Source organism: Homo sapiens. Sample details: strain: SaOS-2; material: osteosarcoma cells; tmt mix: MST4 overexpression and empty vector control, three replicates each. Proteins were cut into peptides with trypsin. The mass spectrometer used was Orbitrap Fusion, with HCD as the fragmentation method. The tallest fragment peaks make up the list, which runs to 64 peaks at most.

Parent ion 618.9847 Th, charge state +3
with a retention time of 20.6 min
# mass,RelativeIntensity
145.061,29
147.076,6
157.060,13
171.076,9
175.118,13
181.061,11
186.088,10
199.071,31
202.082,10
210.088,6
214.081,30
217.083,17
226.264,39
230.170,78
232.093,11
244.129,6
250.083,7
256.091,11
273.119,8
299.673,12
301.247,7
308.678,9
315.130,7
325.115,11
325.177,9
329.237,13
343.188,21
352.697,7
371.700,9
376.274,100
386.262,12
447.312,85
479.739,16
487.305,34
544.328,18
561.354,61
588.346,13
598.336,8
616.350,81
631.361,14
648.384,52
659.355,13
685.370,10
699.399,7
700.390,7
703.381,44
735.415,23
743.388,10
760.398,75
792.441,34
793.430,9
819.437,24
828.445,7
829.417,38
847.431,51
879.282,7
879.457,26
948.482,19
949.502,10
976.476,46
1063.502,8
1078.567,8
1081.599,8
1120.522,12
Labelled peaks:
376.274: y1
447.312: y2
561.354: y3
648.384: y4
735.415: y5
792.441: y6
879.457: y7
329.237: b1
386.262: b2
487.305: b3
616.350: b4
703.381: b5
760.398: b6
847.431: b7
976.476: b8
1063.502: b9
1120.522: b10
544.328: y3-NH3
631.361: y4-NH3
598.336: b4-H2O
685.370: b5-H2O
829.417: b7-H2O
301.247: a1
819.437: a7
948.482: a8
145.061: internal SG
186.088: internal NA
202.082: internal SN
214.081: internal SGS-H2O
232.093: internal SGS
273.119: internal SNA
230.170: tag ion
Match: [TMT6plex]-VGTESGSESGSSNAK[TMT6plex] - 99%
Modifications: a TMT 6/10/11-plex tag on the N-terminus and a TMT 6/10/11-plex tag on K15
Elemental formula: C69[13C]8H129N19[15N]2O31
Precursor error: -2.7 ppm
Share of listed intensity explained: 74%
Source protein: Small ribosomal subunit protein bS1m (MRPS28, Q9Y2Q9)
Position in protein: 29-43
Species: Homo sapiens
Precursor neutral mass: 1853.932 Da